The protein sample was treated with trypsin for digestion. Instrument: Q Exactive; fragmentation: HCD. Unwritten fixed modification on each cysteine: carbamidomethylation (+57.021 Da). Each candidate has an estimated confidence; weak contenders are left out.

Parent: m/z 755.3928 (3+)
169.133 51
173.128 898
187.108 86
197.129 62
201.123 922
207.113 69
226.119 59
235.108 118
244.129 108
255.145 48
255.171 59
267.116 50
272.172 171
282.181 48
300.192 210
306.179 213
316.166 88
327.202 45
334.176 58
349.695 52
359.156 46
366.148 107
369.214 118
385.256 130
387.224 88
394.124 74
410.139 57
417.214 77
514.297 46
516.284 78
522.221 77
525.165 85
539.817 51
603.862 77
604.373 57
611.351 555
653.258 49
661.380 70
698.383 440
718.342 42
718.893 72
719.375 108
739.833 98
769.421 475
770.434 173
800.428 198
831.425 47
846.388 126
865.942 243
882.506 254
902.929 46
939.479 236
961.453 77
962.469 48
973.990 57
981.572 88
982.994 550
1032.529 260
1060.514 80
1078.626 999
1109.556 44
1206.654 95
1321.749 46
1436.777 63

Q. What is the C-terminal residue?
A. Arginine, R.

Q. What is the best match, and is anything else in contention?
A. SLVSFMYDDKPVLASPEIPR - 99%

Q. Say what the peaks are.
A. 169.133 is internal PV-CO; 173.128 is a(2); 187.108 is internal VS; 197.129 is internal PV; 201.123 is b(2); 207.113 is internal SF-CO; 235.108 is internal SF; 244.129 is internal DK; 255.145 is y(2)-NH3; 272.172 is y(2); 282.181 is b(3)-H2O; 300.192 is b(3); 306.179 is y(5)++; 316.166 is internal VSF-H2O; 334.176 is internal VSF; 349.695 is y(6)++; 359.156 is internal DDK; 366.148 is internal SFM; 369.214 is b(4)-H2O; 385.256 is y(3); 387.224 is b(4); 394.124 is internal YDD; 410.139 is internal MYD; 514.297 is y(4); 516.284 is b(5)-H2O; 522.221 is internal YDDK; 525.165 is internal MYDD; 539.817 is y(10)++; 603.862 is y(11)++; 611.351 is y(5); 661.380 is y(12)++; 698.383 is y(6); 718.893 is y(13)++; 769.421 is y(7); 800.428 is y(14)++; 865.942 is y(15)++; 882.506 is y(8); 939.479 is y(16)++; 973.990 is y(17)-H2O++; 981.572 is y(9); 982.994 is y(17)++; 1032.529 is y(18)++; 1078.626 is y(10); 1321.749 is y(12); 1436.777 is y(13)

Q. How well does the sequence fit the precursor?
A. The theoretical value, m/z 755.3926, yields a relative error of +0.3 ppm.

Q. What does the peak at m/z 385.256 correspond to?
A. The peak at m/z 385.256 comes from y(3), that is, the last 3 residues (IPR), charge 1+.